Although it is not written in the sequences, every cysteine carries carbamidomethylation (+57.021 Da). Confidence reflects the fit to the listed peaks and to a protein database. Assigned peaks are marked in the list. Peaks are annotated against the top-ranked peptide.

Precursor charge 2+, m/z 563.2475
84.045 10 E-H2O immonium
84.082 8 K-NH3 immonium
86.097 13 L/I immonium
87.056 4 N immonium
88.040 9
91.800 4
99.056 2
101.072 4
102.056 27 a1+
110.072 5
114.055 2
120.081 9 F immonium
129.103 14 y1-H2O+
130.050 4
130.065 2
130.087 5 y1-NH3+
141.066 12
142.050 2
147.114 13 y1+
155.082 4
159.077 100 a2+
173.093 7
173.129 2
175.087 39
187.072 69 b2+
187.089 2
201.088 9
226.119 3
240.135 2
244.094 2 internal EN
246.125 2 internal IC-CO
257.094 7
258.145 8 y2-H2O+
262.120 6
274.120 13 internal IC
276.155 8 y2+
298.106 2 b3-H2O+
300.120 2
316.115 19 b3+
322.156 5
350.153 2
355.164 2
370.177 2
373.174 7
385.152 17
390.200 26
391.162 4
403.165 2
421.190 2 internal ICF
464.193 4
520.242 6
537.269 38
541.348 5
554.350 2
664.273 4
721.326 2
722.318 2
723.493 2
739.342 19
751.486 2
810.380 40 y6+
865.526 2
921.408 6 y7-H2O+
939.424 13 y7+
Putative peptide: EGENICFEK (0.98)
PTMs: only the fixed ones; Precursor error: -0.3 ppm; Intensity explained: 58%; Backbone bonds with an ion: 4 of 8; Order not fixed by the main ion series: E1-G2, N4-F7

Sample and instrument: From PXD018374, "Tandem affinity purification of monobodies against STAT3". The sample material stems from Homo sapiens. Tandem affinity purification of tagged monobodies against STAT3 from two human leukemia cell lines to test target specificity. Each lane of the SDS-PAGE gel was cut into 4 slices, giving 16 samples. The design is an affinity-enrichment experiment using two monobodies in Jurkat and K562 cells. The data come from Q Exactive.